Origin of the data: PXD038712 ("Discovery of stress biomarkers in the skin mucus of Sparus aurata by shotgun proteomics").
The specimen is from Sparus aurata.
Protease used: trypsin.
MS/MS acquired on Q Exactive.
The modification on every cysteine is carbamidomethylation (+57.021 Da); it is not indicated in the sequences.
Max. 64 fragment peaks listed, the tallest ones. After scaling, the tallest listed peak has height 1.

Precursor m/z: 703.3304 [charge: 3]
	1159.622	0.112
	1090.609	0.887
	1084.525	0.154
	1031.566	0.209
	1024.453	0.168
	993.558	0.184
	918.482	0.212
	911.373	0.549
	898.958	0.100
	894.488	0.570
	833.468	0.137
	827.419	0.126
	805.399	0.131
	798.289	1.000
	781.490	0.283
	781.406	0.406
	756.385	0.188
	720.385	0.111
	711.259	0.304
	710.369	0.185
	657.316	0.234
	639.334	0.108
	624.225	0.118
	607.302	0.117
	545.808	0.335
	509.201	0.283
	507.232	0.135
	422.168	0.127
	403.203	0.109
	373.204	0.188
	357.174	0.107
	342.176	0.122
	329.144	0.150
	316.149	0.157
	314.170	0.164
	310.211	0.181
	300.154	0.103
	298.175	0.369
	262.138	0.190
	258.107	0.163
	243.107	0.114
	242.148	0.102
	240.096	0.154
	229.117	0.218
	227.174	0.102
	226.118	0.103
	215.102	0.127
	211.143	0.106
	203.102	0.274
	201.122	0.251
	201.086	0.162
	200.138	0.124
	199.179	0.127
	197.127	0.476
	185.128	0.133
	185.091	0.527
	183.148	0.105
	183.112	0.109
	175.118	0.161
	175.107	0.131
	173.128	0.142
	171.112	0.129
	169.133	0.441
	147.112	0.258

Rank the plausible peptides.
VTDVNQVAEQLLSSDSCDK
Confidence: almost certain

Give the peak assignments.
147.112 -> y1, 173.128 -> a2, 183.112 -> b2-H2O, 201.122 -> b2, 262.138 -> y2, 300.154 -> internal VAE, 316.149 -> b3, 329.144 -> internal DVN, 342.176 -> internal VNQ, 422.168 -> y3, 509.201 -> y4, 624.225 -> y5, 657.316 -> b6, 711.259 -> y6, 756.385 -> b7, 798.289 -> y7, 827.419 -> b8, 911.373 -> y8, 1024.453 -> y9, 1084.525 -> b10
Likely also present: TTLPVIAATYLDK (2+, m/z 703.40): 203.102 -> b2, 639.334 -> y5, 710.369 -> y6, 781.406 -> y7, 894.488 -> y8, 993.558 -> y9, 1031.566 -> b10, 1090.609 -> y10